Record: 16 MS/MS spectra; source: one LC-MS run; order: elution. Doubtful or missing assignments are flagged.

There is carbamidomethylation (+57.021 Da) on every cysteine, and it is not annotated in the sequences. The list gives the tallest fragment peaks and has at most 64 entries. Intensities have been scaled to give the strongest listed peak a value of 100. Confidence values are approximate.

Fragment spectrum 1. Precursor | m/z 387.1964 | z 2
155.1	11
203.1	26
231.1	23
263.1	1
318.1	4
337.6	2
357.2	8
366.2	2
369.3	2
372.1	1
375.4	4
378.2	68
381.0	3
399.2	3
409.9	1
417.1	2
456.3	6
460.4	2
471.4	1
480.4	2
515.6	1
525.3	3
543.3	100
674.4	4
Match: VMSVGDR[Label:13C(6)15N(4)]
Confidence: firm, 99%
Formula: C24[13C]6H54N6[15N]4O11S; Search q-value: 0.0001
Fragment ions: y5 543.3; precursor-H2O++ 378.2; a2 203.1; b2 231.1; y3 357.2; b3 318.1; y6 674.4; b4-H2O 399.2; y5-H2O 525.3

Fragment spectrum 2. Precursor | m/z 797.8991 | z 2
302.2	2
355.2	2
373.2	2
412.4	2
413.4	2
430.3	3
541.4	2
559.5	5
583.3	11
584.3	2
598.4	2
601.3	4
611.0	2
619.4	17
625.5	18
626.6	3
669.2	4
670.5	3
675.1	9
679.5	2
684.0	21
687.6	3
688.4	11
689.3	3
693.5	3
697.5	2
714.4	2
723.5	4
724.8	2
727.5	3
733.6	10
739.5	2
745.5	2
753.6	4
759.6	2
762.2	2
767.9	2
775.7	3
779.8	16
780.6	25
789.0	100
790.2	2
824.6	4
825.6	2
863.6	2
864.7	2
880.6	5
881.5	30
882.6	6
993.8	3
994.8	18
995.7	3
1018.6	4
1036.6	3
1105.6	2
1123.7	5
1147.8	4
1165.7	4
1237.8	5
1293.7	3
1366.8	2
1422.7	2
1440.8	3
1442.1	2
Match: EVENELGK[Label:13C(6)15N(2)]EEQFK[Label:13C(6)15N(2)]
Confidence: firm, 99%
Formula: C56[13C]12H107N13[15N]4O26; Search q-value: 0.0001; Protein's organism: Staphylococcus aureus
Fragment ions: precursor-H2O++ 789.0; y7 881.5; y11++ 684.0; y8 994.8; y10++ 619.4; y5 688.4; b5-H2O 583.3; y12++ 733.6; y11-H2O++ 675.1; y7 M+1 882.6; y4 559.5; y9 1123.7; y10 1237.8; b7-H2O 753.6; b5 601.3; b9-H2O 1018.6; y6 824.6; b10 1165.7; y5 M+1 689.3; y5-H2O 670.5; b11 1293.7; b12 1440.8; y8 M+1 995.7; b9 1036.6; y3 430.3; y11 1366.8; y4-H2O 541.4; y7-H2O 863.6; b6-NH3 697.5; b12-H2O 1422.7; y3-NH3 413.4; y2 302.2; y6 M+1 825.6; y3-H2O 412.4; b6 714.4

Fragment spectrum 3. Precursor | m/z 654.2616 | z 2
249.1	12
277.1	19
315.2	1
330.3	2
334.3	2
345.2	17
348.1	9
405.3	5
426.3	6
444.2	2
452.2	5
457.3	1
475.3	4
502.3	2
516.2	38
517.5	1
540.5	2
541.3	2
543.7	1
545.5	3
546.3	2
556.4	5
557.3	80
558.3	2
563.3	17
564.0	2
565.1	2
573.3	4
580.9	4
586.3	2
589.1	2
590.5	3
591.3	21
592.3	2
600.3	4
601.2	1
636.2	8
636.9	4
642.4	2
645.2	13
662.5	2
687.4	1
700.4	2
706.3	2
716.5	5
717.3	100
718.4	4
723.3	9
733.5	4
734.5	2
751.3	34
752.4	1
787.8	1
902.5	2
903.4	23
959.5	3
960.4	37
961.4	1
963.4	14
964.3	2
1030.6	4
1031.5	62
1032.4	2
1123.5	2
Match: FEAGWCPDCR[Label:13C(6)15N(4)]
Confidence: firm, 99%
Formula: C49[13C]6H76N12[15N]4O17S2; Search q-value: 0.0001; Protein's organism: Staphylococcus aureus
Fragment ions: y5 717.3; y4 557.3; y8 1031.5; y8++ 516.2; y7 960.4; b6 751.3; y6 903.4; b5 591.3; b2 277.1; a5 563.3; y2 345.2; b8 963.4; precursor-H2O++ 645.2; a2 249.1; b3 348.1; a6 723.3; y6++ 452.2; b4 405.3; y5 M+1 718.4; y9++ 580.9; b5-H2O 573.3; y8 M+1 1032.4; y5-NH3 700.4; y4 M+1 558.3; b8 M+1 964.3; b5 M+1 592.3; y7 M+1 961.4; b6 M+1 752.4

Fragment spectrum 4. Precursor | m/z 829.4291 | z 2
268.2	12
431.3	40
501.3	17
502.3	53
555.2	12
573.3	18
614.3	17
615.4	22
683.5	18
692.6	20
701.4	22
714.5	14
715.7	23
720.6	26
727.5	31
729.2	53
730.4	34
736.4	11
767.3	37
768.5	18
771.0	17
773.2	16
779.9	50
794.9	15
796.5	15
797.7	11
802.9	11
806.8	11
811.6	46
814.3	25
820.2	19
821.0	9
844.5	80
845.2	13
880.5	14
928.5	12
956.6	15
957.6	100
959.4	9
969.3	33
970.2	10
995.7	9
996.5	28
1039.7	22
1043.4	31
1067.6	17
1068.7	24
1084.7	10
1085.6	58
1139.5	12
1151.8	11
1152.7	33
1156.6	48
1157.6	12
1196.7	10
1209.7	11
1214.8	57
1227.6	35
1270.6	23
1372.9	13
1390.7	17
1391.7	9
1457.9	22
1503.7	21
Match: VTGGEEQLNDIAYLK[Label:13C(6)15N(2)]
Confidence: firm, 99%
Formula: C66[13C]6H116N16[15N]2O26; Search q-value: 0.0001; Protein's organism: Staphylococcus aureus
Fragment ions: y8 957.6; y7 844.5; y9 1085.6; y10 1214.8; y4 502.3; y14++ 779.9; b11 1156.6; y3 431.3; b12 1227.6; b10 1043.4; b8 814.3; y5 615.4; b7 701.4; y13 1457.9; b14 1503.7; b6 573.3; b13 1390.7; y9-H2O 1067.6; b8-H2O 796.5; b11-NH3 1139.5; b11 M+1 1157.6; b6-H2O 555.2; y2 268.2; b9 928.5; y10-H2O 1196.7; b13 M+1 1391.7

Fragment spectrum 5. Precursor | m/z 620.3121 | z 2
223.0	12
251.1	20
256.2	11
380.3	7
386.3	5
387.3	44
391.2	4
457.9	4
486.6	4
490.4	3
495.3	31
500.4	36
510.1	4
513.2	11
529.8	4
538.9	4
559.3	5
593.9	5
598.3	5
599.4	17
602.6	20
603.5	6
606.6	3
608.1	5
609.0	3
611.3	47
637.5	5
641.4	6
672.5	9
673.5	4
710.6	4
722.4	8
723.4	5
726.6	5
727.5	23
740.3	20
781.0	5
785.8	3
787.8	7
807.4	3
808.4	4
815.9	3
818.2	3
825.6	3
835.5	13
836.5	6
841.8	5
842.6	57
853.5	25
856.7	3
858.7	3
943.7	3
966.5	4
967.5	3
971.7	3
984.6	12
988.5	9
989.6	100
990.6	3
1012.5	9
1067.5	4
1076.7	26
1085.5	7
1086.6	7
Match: YSFDQVIMTK[Label:13C(6)15N(2)]
Confidence: firm, 99%
Formula: C50[13C]6H86N10[15N]2O17S; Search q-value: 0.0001; Protein's organism: Staphylococcus aureus
Fragment ions: y8 989.6; y7 842.6; precursor-H2O++ 611.3; y3 387.3; y4 500.4; b4-H2O or y8++ 495.3; y9 1076.7; b7 853.5; y6 727.5; b2 251.1; b6 740.3; y5 599.4; b7-H2O 835.5; b8 984.6; y2 256.2; b4 513.2; b6-H2O 722.4; b3-H2O 380.3; b5 641.4; b8-H2O 966.5; b9-H2O 1067.5; y9++ 538.9; y8 M+1 990.6

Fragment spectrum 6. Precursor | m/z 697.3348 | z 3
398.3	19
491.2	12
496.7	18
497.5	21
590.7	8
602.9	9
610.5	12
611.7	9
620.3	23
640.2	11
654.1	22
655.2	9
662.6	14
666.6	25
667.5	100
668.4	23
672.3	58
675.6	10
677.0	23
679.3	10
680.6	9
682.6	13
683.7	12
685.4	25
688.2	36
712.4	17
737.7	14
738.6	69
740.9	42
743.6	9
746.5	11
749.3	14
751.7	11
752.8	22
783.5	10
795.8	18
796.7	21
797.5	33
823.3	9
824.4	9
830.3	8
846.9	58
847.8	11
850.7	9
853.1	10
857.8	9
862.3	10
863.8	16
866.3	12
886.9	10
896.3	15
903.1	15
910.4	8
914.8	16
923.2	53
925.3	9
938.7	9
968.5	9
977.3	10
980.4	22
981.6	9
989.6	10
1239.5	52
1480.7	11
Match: YVNNPNGSYDDIAGIVNEK[Label:13C(6)15N(2)]
Confidence: firm, 99%
Formula: C84[13C]6H136N22[15N]2O33; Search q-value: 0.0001; Protein's organism: Staphylococcus aureus
Fragment ions: y6 667.5; y7 738.6; b16++ 846.9; b11 1239.5; b14++ 740.9; b15++ 797.5; b6-NH3 685.4; y12++ 666.6; y6 M+1 668.4; b12++ 677.0; b11++ 620.3; y4 497.5; y3 398.3; b13++ 712.4; y17++ 914.8; b4 491.2; y5 610.5; b14 1480.7; y16++ 857.8; b18++ 968.5

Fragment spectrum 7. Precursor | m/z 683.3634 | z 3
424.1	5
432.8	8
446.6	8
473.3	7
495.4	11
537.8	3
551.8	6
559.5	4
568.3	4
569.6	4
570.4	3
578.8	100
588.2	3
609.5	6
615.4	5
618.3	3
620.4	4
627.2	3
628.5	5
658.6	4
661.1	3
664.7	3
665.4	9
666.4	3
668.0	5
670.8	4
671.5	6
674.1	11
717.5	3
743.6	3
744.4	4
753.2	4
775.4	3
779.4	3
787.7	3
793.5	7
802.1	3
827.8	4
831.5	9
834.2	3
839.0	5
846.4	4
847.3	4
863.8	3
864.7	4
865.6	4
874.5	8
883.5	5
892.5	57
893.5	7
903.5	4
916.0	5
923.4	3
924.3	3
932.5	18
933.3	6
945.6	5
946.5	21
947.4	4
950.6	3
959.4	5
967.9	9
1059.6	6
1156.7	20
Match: LAEIHTQVPIDSEALFEK[Label:13C(6)15N(2)]
Confidence: firm, 99%
Formula: C86[13C]6H146N20[15N]2O30; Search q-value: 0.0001; Protein's organism: Staphylococcus aureus
Fragment ions: y10++ 578.8; b8 892.5; y8 946.5; y10 1156.7; y16++ 932.5; b9++ 495.4; y7 831.5; b6 665.4; y17++ 967.9; b8++ 446.6; b8 M+1 893.5; b7 793.5; y9 1059.6; y11++ 628.5; y5 615.4; y6 744.4; b7-H2O 775.4; b6 M+1 666.4

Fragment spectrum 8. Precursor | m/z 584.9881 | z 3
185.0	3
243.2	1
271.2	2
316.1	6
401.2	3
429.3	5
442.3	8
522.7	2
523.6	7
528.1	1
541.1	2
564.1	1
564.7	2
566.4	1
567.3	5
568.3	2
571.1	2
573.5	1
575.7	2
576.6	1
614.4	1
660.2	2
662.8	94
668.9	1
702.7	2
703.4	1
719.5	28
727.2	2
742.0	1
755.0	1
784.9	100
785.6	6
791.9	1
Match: AIMLPPGLAFVAYSHR[Label:13C(6)15N(4)]
Confidence: good, 90%
Formula: C76[13C]6H127N17[15N]4O19S; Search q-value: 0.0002; Protein's organism: Staphylococcus aureus
Fragment ions: y14++ or b15++ 784.9; y12++ 662.8; y13++ 719.5; y12+++ 442.3; y14+++ 523.6; b3 316.1; b4 429.3; a4 401.2

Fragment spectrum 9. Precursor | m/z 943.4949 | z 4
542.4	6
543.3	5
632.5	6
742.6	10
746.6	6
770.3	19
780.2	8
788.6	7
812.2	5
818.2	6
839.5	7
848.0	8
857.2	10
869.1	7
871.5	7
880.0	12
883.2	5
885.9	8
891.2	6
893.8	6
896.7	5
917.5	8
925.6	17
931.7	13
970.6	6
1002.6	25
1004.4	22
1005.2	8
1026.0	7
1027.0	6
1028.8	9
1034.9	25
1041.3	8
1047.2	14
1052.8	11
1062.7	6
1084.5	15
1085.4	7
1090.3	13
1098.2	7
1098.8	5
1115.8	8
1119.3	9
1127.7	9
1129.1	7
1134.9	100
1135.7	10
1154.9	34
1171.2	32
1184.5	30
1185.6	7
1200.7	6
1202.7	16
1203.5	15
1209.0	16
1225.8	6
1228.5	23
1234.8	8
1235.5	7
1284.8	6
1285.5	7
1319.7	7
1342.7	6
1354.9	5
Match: LAQLKEEATQLEPVKQSDIDAFISLNQQENEIK via the M+1 peak
Confidence: firm, 98%
Formula: C164H269N43O58; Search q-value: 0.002; Protein's organism: Staphylococcus aureus
Fragment ions: b21++ 1154.9; b31+++ 1171.2; y10-H2O 1184.5; y8 1002.6; b22++ 1228.5; b27+++ 1004.4; b21+++ 770.3; y10 1202.7; y21++ or b32+++ 1209.0; y10 M+1 1203.5; b29+++ 1090.3; b19-H2O++ 1052.8; b23+++ 857.2; b20++ 1119.3; y29+++ or y9 1115.8; y7-NH3 871.5; b23++ 1284.8; b11 1225.8

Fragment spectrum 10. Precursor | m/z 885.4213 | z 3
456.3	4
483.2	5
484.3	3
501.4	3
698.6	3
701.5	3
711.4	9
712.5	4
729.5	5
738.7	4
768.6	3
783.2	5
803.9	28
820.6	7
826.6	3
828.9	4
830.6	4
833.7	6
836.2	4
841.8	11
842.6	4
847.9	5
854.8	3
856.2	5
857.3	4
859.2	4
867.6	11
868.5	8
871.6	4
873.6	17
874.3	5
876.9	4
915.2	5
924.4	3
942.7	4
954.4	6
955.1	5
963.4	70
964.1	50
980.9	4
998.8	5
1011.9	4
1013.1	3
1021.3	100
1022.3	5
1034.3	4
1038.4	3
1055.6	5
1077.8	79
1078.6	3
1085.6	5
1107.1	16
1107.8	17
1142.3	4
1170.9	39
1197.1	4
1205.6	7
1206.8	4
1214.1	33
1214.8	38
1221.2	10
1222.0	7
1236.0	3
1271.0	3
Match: INSWLDPYTYSSGDGYHLTESLK[Label:13C(6)15N(2)]
Confidence: firm, 99%
Formula: C114[13C]6H172N26[15N]2O40; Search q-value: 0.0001; Protein's organism: Staphylococcus aureus
Fragment ions: y18++ 1021.3; y19++ 1077.8; y17++ 963.4; y20++ 1170.9; y21++ 1214.1; y21-H2O+++ 803.9; y22-H2O+++ 841.8; b6-H2O 711.4; y9 1055.6; b6 729.5; b4-H2O 483.2; b6-H2O M+1 712.5; b4 501.4

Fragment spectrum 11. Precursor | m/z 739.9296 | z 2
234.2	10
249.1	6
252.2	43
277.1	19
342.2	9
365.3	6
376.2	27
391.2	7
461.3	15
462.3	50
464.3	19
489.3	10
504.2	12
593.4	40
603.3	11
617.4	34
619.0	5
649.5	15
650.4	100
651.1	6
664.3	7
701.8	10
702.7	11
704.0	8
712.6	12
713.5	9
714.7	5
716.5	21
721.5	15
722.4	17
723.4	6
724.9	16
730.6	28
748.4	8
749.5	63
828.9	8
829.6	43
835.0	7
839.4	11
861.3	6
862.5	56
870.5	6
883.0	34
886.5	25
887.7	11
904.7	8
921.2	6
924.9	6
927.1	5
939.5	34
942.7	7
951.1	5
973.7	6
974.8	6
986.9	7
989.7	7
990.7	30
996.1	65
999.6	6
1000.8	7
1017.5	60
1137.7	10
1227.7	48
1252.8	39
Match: LIDFQIVGMPLPK[Label:13C(6)15N(2)]
Confidence: firm, 99%
Formula: C64[13C]6H115N13[15N]2O17S; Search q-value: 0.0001; Protein's organism: Staphylococcus aureus
Fragment ions: y6 650.4; y7 749.5; b9 1017.5; y8 862.5; y4 462.3; b11 1227.7; y2 252.2; b7 829.6; y5 593.4; y11 1252.8; b5 617.4; y9 990.7; b6 730.6; b8 886.5; a4 461.3; b8 M+1 887.7; b4 489.3; y10 1137.7; y2-H2O 234.2; b3 342.2; y3 365.3; b9-H2O 999.6; y9-NH3 973.7

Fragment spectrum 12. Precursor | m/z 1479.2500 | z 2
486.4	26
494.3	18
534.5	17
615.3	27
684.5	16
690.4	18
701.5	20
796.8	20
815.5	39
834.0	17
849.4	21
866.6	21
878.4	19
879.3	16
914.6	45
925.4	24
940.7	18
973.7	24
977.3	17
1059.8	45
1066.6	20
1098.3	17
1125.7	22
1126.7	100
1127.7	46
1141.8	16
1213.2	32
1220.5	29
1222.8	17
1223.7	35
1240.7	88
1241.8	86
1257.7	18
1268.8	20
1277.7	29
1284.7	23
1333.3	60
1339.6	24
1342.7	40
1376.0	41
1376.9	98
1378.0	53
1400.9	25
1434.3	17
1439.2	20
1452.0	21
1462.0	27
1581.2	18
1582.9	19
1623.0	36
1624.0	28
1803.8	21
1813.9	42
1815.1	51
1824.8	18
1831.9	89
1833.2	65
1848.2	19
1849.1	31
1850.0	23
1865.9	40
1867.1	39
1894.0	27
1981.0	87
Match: YLQEICAVDQDFVK[Label:13C(6)15N(2)]NPDVTVEAFLK[Label:13C(6)15N(2)]
Confidence: firm, 99%
Formula: C121[13C]12H205N27[15N]4O42S; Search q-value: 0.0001; Protein's organism: Staphylococcus aureus
Fragment ions: y10 1126.7; y12 1376.9; b15 1831.9; y11 1240.7; y17 1981.0; y11 M+1 1241.8; y12 M+1 1378.0; y10 M+1 1127.7; y8 914.6; b15-H2O 1813.9; y16 1865.9; y7 815.5; y14 1623.0; y11-NH3 1223.7; b10 1220.5; y14 M+1 1624.0; y5 615.3; y4 486.4; b7 878.4; b4 534.5; y11-H2O 1222.8

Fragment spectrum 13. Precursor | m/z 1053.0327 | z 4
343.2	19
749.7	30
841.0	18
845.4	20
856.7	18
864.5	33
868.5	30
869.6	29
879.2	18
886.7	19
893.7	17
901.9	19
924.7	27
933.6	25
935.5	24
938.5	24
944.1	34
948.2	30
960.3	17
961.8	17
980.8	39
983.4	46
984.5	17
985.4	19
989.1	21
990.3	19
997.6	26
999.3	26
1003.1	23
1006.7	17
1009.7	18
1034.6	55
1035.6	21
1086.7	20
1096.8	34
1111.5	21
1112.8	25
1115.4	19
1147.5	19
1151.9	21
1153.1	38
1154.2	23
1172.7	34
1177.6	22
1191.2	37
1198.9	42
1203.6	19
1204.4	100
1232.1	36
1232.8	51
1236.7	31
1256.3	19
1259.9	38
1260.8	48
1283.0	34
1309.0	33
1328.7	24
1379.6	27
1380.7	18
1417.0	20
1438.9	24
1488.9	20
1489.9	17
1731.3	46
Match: VTNSITHNISQNEDK[Label:13C(6)15N(2)]ISQVVQWSNVAMEIADK[Label:13C(6)15N(2)]WQNR[Label:13C(6)15N(4)]
Confidence: good, 90%
Formula: C161[13C]18H284N46[15N]8O60S; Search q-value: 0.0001; Protein's organism: Staphylococcus aureus
Fragment ions: y20++ 1204.4; y31+++ 1232.8; y21++ 1260.8; b31++ 1731.3; y30+++ 1198.9; b9 980.8; y29+++ 1153.1; y18++ 1096.8; b21++ 1172.7; y10 1309.0; y6 864.5; y5 749.7; y15++ 933.6; y7 935.5; b13 1438.9; y9 1177.6; y19-H2O++ 1151.9; b18++ 1009.7

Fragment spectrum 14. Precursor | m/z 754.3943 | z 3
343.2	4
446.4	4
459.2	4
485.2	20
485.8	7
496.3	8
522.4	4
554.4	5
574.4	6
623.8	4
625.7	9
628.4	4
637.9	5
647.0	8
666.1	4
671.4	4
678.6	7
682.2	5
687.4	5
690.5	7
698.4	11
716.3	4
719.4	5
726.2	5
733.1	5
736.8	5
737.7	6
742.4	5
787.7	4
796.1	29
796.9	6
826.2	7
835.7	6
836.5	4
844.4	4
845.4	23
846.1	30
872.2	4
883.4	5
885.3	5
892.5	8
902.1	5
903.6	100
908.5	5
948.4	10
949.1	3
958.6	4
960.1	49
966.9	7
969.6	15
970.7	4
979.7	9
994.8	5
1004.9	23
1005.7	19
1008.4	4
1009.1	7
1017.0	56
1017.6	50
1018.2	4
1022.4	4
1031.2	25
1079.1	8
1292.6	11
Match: SIEEIVANLDSVPANIQTAVR, carrying a sodium ion in place of a proton (+21.982 Da) at an undetermined site
Confidence: good, 90%
Protein's organism: Staphylococcus aureus
Fragment ions: y15++ 796.1; y19++ 1031.2; y16++ 845.4; y9++ or b9++ 485.2; y9 or b9 969.6; y12 or b12 1292.6; y12++ or b12++ 647.0; y5 574.4; b7 742.4; y6 687.4; y17++ 902.1; b17++ 908.5; b6 671.4; b16++ 844.4; b4 459.2; y4 446.4

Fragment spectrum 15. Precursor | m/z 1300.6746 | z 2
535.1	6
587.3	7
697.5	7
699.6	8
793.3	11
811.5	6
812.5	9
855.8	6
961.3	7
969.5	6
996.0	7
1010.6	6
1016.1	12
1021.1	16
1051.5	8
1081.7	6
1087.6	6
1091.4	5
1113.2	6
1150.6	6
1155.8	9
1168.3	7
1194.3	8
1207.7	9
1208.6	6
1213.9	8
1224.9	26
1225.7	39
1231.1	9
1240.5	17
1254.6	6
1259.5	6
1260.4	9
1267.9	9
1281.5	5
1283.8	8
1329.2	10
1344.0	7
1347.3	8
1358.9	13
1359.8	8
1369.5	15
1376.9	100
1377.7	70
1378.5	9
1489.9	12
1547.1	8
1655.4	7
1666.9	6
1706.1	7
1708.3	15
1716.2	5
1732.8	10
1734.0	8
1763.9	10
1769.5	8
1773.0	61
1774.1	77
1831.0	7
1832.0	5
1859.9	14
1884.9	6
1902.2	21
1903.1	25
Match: TLNEGAIEPWIPTSSDFYPTLLK[Label:13C(6)15N(2)]
Confidence: tentative, 60%
Fragment ions: y12 1376.9; y15 M+1 1774.1; y12 M+1 1377.7; y15 1773.0; b11 1224.9; y16 M+1 1903.1; y16 1902.2; y13 1489.9; b11-NH3 1207.7; b7 699.6; a17 1831.0; b11-NH3 M+1 1208.6; b8-NH3 811.5

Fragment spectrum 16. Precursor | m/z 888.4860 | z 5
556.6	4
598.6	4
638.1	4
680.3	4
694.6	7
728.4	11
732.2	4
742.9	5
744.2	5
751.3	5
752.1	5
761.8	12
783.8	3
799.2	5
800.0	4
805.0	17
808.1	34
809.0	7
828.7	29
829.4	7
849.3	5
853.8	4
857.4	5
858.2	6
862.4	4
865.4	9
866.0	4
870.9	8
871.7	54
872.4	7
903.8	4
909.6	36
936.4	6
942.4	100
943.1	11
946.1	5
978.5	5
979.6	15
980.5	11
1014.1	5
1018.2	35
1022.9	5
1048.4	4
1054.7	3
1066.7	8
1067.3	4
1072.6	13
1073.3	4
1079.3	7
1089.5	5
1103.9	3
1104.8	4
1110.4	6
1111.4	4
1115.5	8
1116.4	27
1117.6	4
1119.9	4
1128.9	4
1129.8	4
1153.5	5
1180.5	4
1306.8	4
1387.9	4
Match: FGEPSK[Label:13C(6)15N(2)]EAQEIYNIVLEAETSAIQAIK[Label:13C(6)15N(2)]PGIPLK[Label:13C(6)15N(2)]DIDHIAR[Label:13C(6)15N(4)]
Confidence: good, 90%
Formula: C174[13C]24H319N41[15N]10O62; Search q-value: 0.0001; Protein's organism: Staphylococcus aureus
Fragment ions: y26+++ 942.4; y24+++ 871.7; y25+++ 909.6; y28+++ 1018.2; b14++ 808.1; y23+++ 828.7; y22+++ 805.0; y29+++ 1072.6; y21+++ 761.8; y20+++ 728.4; y24++ 1306.8

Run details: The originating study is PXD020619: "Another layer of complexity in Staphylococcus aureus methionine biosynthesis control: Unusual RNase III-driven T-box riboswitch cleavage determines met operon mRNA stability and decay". The sample comes from Staphylococcus aureus subsp. aureus str. Newman. The study examines how a T-box riboswitch and RNase III/RNase J-mediated RNA decay control the methionine biosynthesis operon metICFE-mdh in Staphylococcus aureus. For proteomics, bacteria grown in chemically defined medium without methionine were given methionine and sampled over time, both for label-free protein quantification and for protein half-life determination by a SILAC-style heavy/light arginine and lysine medium switch. Protease for the digest: trypsin. Which fragmentation method? CID. Low-resolution MS/MS; allow 0.5 m/z on fragment masses.